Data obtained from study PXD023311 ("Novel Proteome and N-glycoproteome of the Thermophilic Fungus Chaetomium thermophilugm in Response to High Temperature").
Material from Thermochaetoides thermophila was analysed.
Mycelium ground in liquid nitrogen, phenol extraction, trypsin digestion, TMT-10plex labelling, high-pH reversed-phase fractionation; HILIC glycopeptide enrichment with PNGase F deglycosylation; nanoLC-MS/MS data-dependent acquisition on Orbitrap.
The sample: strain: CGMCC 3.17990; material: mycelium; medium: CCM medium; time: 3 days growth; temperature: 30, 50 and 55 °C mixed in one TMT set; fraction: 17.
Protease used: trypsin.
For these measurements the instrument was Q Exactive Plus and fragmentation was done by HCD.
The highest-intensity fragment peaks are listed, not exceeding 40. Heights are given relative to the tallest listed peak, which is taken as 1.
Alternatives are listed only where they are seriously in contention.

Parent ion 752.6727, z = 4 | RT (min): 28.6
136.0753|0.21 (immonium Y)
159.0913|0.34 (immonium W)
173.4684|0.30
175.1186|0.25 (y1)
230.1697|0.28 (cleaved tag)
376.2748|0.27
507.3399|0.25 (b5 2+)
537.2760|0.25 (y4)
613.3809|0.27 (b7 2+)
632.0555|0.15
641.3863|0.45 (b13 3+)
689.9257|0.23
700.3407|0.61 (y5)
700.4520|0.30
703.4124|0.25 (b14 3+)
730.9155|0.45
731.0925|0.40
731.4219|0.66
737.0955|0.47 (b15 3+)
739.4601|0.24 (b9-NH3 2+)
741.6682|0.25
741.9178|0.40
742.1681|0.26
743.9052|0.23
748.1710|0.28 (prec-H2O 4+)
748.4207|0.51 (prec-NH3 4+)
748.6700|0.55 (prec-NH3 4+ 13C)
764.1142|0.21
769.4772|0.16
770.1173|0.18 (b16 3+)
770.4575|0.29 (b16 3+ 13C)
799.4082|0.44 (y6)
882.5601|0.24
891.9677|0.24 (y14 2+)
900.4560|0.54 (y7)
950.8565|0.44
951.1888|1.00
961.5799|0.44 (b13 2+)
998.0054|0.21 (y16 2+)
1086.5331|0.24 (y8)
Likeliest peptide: (+229.16)-ALLK(+229.16)EPDRLPTTQWTVYFSQR - 0.90
Molecular formula: C133[13C]8H221N33[15N]2O37 | Theoretical neutral mass: 3006.6697 Da | Cleavages seen: 8 of 20 | Protein: HMG box domain-containing protein (CTHT_0009550, G0S0C7) | Protein positions: 124-144 | Species: Chaetomium thermophilum | Precursor neutral mass: 3006.662 Da